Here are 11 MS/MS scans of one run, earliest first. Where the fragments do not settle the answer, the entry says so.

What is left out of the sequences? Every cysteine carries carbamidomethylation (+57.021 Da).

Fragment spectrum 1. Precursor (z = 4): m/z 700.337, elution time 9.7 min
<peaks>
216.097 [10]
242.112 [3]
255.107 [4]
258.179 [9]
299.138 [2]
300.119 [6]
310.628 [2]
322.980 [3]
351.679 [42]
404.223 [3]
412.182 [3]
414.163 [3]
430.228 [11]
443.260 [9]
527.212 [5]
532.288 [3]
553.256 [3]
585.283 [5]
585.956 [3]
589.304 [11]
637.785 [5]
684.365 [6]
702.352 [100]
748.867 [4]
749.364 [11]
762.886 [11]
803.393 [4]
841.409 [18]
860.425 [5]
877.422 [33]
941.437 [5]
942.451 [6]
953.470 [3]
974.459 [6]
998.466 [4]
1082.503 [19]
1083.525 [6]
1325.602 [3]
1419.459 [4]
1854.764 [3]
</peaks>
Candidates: no reliable match

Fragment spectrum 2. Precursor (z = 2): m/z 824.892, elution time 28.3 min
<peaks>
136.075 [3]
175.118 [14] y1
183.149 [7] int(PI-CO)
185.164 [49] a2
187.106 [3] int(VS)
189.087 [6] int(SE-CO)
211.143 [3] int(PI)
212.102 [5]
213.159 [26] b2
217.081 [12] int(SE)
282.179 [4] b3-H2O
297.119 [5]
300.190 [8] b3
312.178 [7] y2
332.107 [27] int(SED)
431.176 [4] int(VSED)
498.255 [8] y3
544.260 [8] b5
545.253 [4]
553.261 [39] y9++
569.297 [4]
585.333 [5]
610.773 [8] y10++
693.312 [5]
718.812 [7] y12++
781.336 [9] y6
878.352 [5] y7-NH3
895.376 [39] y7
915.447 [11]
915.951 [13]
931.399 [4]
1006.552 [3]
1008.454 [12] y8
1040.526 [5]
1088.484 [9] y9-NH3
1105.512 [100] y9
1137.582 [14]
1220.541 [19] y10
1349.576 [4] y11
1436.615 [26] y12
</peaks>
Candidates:
#1 LVSEDPIND[Dehydrated]GEWHR (confidence 0.75)
#2 LVSEDPINDGE[Dehydrated]WHR (confidence 0.15)
Localization is not certain.

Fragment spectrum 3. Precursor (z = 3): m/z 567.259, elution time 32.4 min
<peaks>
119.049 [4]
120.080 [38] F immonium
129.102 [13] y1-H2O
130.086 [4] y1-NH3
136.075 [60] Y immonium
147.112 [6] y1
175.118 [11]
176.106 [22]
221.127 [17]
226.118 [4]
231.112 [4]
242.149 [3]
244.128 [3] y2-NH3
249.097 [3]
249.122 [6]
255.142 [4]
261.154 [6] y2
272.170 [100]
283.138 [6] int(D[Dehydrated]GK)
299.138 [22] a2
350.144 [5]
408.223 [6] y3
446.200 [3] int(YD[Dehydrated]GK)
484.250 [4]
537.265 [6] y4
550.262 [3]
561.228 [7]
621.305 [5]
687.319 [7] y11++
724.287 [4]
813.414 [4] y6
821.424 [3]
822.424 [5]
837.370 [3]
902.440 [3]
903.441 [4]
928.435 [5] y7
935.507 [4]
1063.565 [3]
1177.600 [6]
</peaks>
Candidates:
#1 YYYD[Dehydrated]GKDYIEFNK (confidence 0.70)
#2 something else (confidence 0.30)

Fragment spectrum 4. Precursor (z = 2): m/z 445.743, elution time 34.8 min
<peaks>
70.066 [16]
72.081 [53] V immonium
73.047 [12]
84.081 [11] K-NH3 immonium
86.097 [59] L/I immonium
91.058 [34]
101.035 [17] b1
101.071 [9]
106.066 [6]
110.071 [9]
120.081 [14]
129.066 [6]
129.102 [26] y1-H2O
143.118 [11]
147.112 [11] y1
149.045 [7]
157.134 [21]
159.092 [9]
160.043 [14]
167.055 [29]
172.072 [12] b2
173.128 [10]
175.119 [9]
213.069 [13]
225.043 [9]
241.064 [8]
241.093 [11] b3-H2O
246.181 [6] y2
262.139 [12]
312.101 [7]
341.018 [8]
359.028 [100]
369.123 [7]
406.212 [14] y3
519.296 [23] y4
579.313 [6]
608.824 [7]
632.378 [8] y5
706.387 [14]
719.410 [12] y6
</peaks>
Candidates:
#1 [Carbamyl]-GASLLCVK (confidence 0.85)
#2 something else (confidence 0.15)

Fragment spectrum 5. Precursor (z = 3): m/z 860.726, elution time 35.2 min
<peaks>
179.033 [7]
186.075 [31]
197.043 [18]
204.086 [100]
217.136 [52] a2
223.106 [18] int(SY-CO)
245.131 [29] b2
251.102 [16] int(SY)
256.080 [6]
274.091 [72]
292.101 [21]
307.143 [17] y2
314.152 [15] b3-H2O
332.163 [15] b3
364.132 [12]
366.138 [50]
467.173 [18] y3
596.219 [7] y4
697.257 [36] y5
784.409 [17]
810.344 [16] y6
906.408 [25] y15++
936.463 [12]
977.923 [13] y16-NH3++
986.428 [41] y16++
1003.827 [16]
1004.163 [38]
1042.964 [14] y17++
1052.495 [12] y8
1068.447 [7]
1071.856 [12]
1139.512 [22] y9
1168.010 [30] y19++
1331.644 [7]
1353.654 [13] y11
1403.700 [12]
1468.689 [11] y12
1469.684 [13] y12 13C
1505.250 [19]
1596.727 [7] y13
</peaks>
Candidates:
#1 IMSYICSQQDTLSNKITECCK with an M+1 precursor (confidence 0.99)

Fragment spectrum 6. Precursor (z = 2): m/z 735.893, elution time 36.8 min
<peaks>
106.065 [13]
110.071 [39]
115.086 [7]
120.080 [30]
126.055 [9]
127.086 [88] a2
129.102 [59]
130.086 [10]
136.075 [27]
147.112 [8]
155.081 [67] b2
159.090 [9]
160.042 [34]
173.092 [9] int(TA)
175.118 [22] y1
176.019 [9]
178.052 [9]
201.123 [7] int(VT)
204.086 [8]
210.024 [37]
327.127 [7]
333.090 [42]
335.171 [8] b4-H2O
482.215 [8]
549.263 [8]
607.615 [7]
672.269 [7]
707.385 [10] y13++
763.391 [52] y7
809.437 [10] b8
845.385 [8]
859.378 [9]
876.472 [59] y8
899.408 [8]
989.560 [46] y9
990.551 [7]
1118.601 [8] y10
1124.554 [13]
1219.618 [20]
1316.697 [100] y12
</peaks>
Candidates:
#1 GPPTELITSEVTAR (confidence 0.99)

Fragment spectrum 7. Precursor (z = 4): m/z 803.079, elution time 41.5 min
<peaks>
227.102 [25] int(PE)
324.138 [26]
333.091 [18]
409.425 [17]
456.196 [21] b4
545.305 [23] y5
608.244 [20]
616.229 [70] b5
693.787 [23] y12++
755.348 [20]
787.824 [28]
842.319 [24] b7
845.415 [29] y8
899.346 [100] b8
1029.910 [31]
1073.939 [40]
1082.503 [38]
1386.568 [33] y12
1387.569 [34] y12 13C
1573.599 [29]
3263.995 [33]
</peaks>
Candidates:
#1 GHFNCPEGYSGGWWWHDECGENNLNGK with an M+2 precursor (confidence 0.90)

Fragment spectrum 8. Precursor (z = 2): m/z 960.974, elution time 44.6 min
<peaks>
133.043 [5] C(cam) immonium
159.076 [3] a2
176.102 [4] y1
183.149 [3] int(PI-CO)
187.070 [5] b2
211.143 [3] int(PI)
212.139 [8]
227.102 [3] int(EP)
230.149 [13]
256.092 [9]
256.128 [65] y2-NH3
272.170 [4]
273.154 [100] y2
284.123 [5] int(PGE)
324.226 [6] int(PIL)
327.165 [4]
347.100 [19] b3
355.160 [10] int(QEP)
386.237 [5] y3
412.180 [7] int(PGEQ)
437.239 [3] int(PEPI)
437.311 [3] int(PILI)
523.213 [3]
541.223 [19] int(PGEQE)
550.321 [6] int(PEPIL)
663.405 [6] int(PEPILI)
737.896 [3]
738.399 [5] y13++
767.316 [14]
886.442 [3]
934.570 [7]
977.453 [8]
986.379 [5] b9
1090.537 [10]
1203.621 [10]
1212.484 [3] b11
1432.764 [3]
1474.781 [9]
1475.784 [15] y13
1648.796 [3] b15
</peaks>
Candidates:
#1 GECVPGEQEPEPILIPR[Deamidated] (confidence 0.90)

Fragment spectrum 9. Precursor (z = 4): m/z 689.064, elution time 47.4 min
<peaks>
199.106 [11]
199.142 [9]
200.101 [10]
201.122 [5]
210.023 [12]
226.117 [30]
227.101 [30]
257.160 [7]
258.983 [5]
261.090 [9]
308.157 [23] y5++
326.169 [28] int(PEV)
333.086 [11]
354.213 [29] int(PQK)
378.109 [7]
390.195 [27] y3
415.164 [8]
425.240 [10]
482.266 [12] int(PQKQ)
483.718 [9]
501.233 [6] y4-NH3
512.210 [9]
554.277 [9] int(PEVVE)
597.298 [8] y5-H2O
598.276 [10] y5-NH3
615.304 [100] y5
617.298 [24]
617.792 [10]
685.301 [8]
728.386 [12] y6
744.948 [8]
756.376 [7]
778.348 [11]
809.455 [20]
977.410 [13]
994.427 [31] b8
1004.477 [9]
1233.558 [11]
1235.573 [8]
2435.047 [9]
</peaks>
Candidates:
#1 DTNKYEGWPEVVEMEGCIPQKQD with an M+1 precursor (confidence 0.60)
#2 something else (confidence 0.40)

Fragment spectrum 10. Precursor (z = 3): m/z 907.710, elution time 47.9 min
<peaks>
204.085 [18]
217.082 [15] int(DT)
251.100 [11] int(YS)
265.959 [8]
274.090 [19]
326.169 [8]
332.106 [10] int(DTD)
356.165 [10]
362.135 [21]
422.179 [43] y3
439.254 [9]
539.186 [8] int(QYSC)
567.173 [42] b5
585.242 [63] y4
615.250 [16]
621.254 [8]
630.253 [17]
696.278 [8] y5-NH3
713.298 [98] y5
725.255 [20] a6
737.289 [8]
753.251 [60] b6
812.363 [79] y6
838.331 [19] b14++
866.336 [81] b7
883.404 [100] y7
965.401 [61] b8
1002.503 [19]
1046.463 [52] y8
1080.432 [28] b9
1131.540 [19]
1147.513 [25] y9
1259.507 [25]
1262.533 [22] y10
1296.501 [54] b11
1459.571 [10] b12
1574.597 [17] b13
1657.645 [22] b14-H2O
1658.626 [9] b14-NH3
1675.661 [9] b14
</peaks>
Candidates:
#1 [Formyl]-GNDDHWIVDTDYDTYAVQYSCR (confidence 0.65)
#2 something else (confidence 0.35)

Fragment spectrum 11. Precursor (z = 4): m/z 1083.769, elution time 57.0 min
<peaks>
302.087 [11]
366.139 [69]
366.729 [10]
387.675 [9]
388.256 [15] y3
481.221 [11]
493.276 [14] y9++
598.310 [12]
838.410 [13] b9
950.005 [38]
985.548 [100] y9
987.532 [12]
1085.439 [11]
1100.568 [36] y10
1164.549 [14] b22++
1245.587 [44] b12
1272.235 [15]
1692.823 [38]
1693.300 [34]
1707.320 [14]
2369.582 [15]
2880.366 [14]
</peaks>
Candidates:
#1 EAGHSVSGIYMIKPENSNGPMQLWCENSLDPGGWTVIQK with an M+2 precursor (confidence 0.55)
#2 something else (confidence 0.45)

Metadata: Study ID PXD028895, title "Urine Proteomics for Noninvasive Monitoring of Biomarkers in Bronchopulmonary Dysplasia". Derived from Homo sapiens. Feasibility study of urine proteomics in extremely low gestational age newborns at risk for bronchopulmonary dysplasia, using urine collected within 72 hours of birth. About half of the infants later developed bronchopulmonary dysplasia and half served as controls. Conditions of this sample: material: urine; time: within 72 hours of birth; extract: MStern Blotting tryptic digest. The proteins were cleaved with trypsin. Spectra were recorded on Q Exactive using HCD fragmentation.